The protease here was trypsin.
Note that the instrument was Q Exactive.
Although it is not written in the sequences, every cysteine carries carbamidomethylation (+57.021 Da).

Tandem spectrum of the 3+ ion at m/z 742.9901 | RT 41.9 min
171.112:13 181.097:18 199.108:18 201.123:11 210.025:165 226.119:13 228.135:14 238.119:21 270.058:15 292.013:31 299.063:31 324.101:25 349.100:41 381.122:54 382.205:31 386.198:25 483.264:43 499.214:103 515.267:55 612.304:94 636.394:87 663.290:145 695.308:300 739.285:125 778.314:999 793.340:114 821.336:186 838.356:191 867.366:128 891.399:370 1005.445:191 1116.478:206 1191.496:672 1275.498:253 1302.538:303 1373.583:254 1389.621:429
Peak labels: 171.112 [internal PT-CO], 181.097 [internal PT-H2O], 199.108 [internal PT], 228.135 [internal LN], 324.101 [b2], 349.100 [internal CGM], 381.122 [b3], 499.214 [internal PTGEN], 663.290 [y5], 695.308 [y12 2+], 739.285 [b6], 778.314 [y6], 793.340 [y14-NH3 2+], 821.336 [b7-NH3], 838.356 [b7], 891.399 [y7], 1005.445 [y8], 1116.478 [y9-H2O], 1191.496 [y10], 1389.621 [y12]
Rank 1: YCGMLNVPTGENLDCNNQK
Confidence: 99%
Not ruled out: none in contention
Chemical formula: C90H143N27O33S3 | Matched intensity: 73% | Bond coverage: 9 of 18 | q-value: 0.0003 | Precursor neutral mass: 2225.948 Da | Order taken from the database: Y1-C2, M4-N6, P8-T9, G10-E11, C15-K19